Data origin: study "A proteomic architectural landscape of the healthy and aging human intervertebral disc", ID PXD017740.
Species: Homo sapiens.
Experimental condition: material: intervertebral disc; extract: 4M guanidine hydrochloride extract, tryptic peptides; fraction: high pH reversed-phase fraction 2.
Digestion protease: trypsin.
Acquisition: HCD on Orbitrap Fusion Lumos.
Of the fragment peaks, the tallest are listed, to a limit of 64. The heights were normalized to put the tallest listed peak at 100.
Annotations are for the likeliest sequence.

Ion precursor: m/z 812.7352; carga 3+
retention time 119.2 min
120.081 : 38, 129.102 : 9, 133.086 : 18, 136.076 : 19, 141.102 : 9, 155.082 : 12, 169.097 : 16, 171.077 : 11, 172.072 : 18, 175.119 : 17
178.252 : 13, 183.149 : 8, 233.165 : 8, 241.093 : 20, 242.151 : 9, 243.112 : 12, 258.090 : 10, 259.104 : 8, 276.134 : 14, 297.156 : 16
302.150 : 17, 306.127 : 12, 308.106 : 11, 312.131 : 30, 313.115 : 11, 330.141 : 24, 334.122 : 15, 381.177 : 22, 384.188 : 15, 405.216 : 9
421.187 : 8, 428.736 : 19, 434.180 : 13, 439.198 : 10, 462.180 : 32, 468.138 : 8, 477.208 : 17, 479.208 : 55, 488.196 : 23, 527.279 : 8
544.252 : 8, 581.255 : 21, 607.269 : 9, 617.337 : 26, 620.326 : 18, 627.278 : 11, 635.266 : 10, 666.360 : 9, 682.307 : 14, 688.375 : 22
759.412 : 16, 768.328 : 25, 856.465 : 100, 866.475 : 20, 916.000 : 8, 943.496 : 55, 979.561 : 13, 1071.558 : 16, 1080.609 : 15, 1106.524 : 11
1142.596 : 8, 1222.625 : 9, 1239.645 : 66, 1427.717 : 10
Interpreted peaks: 175.119: y1 +R, 617.337: y6, 688.375: y7 +A, 759.412: y8 +A, 856.465: y9 +P, 428.736: y9^2, 943.496: y10 +S, 1071.558: y11 +Q, 1142.596: y12 +A, 1239.645: y13 +P, 620.326: y13^2, 1427.717: y15 +ST, 172.072: b1 +(carb)-Q, 259.104: b2 +S, 330.141: b3 +A, 477.208: b4 +F, 768.328: b6 +QY, 527.279: y11-H2O^2, 1222.625: y13-NH3, 241.093: b2-H2O, 312.131: b3-H2O, 313.115: b3-NH3, 302.150: a3, 141.102: internal PA-CO, 169.097: internal PA, 242.151: internal LQ, 276.134: internal FQ, 297.156: internal PAQ, 384.188: internal PAQS, 405.216: internal QYL, 439.198: internal FQY, 120.081: immonium F, 136.076: immonium Y
Assignment: (carb)-QSAFQYLQSTPAQSPAAGTVQGR 0.90
Modifications: carbamylation on the N-terminus
Formula: C104H162N32O36
Bond coverage: 15 of 22
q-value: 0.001
Protein: Cartilage intermediate layer protein 1 (CILP, O75339)
Protein positions: 1127-1149
Protein's organism: Homo sapiens